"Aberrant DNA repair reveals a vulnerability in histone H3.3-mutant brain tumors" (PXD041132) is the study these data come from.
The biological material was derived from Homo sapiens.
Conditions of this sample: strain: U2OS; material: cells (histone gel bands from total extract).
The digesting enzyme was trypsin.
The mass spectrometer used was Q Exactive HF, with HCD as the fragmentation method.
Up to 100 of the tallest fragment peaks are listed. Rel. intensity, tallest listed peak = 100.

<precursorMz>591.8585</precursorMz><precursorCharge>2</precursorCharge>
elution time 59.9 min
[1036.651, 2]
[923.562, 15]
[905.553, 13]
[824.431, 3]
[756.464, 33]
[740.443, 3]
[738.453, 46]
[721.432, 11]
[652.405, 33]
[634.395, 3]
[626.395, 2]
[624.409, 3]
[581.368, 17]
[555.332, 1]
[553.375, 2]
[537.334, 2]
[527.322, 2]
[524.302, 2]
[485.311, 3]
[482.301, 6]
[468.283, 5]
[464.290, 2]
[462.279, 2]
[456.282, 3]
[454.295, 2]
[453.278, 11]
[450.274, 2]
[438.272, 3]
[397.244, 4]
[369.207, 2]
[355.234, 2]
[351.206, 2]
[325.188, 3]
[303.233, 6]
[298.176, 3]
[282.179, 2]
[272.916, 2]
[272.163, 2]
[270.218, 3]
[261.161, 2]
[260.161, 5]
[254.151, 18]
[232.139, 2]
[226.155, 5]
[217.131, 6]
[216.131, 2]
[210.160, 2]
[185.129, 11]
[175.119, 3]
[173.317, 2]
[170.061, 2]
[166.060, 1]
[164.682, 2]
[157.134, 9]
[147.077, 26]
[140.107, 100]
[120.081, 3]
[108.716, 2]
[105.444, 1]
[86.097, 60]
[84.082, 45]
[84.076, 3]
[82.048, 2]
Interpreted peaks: 84.082 [Imm-K-NH3], 86.097 [Imm-L/I], 147.077 [y2+], 157.134 [a1+], 185.129 [b1+], 254.151 [internal SK[Propionyl]-H2O], 260.161 [y3+], 272.163 [internal SK[Propionyl]], 282.179 [b2+], 298.176 [internal PSL], 351.206 [b3-H2O+], 369.207 [b3+], 397.244 [internal PSLV], 453.278 [b8-H2O++], 456.282 [internal ASK[Propionyl]L], 462.279 [b8++], 464.290 [b4-H2O+], 468.283 [internal PSLVA], 482.301 [b4+], 553.375 [a5+], 581.368 [b5+], 624.409 [a6+], 634.395 [b6-H2O+], 652.405 [b6+], 721.432 [b7-H2O+], 905.553 [b8-H2O+], 923.562 [b8+], 1036.651 [b9+]
ID: [Propionyl]-KPSLVASK[Propionyl]LAG [low, 60%] / K[Propionyl]PSLVASK[Propionyl]LAG [very low, 30%]
Same sequence; the site is what is uncertain.
Source protein: cAMP-regulated phosphoprotein 19 (ARPP19, P56211)
Residues: 102-112
Organism: Homo sapiens
Precursor neutral mass: 1181.702 Da